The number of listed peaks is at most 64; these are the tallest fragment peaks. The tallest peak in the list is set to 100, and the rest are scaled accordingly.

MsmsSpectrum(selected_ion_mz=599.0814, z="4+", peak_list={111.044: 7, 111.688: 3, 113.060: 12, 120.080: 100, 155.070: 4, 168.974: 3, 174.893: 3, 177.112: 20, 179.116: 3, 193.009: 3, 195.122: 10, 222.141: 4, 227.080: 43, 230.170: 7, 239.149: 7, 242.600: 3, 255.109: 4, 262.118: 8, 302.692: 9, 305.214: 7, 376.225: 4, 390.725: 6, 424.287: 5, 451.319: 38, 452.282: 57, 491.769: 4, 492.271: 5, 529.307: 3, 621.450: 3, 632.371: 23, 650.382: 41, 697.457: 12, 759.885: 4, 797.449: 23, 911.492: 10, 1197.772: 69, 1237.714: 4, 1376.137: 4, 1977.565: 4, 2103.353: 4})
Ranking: {"(+304.21)-FPTFNASLDGDNLVFK(+304.21)": "probable"}
PTMs: a TMTpro tag on the N-terminus and a TMTpro tag on K16 | Monoisotopic mass: 2392.2924 Da | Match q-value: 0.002 | Residues whose order the peaks leave open: P2-T3, A6-L13, V14-F15
Labelled peaks:
* 120.080 = immonium F
* 452.282 = b1
* 650.382 = b3
* 451.319 = y1
* 632.371 = b3-H2O
* 797.449 = b4
* 697.457 = y3
* 911.492 = b5
* 262.118 = FN internal
* 305.214 = cleaved tag
* 424.287 = a1

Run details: Digestion enzyme: trypsin. Instrument | Orbitrap Exploris 480. Note that fragments of known charge are reported as if singly charged.